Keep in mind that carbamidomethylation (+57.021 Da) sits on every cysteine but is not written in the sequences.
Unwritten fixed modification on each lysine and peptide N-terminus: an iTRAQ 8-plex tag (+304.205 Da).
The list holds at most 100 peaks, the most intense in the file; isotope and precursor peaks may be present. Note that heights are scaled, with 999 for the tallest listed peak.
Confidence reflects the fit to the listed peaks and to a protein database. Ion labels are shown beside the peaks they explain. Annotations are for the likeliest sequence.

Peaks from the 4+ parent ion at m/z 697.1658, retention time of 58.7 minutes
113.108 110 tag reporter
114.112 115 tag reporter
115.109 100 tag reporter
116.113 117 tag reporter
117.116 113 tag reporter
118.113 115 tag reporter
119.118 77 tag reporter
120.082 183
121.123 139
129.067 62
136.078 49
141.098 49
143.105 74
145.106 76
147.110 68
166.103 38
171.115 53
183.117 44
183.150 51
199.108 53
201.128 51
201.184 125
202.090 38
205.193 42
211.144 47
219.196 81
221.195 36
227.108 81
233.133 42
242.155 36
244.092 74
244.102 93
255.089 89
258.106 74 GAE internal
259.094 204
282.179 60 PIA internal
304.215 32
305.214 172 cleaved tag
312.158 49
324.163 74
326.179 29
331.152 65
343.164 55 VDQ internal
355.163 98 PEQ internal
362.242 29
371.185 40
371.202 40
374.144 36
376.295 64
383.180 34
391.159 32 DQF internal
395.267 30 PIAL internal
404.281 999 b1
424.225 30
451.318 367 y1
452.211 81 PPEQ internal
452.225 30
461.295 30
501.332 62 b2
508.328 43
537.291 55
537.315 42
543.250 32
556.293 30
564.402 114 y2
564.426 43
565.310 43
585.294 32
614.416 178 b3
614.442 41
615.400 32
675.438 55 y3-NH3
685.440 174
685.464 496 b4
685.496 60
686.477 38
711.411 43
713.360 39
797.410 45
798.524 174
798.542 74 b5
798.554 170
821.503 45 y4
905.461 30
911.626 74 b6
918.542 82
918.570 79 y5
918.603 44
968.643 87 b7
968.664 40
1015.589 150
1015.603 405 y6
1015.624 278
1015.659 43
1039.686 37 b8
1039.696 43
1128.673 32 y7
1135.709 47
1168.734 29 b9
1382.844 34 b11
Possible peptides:
1) VPIALLGAEVDQFLPPEQLK	99%
Chemical formula: C116[13C]14H213N29[15N]2O35 | Monoisotopic mass: 2784.6251 Da | Bonds covered: 16 of 19 | Stretches of unproven order: V10-D11, Q12-F13, E17-Q18

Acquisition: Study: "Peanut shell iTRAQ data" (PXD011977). The material is from Arachis hypogaea. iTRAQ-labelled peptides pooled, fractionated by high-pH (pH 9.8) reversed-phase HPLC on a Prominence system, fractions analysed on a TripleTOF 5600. Sample conditions: run type: fraction series; material: shell; extract: high-pH reversed-phase peptide fraction; itraq channels: mixed treatment conditions. The digest was prepared with trypsin. Instrument | TripleTOF 5600.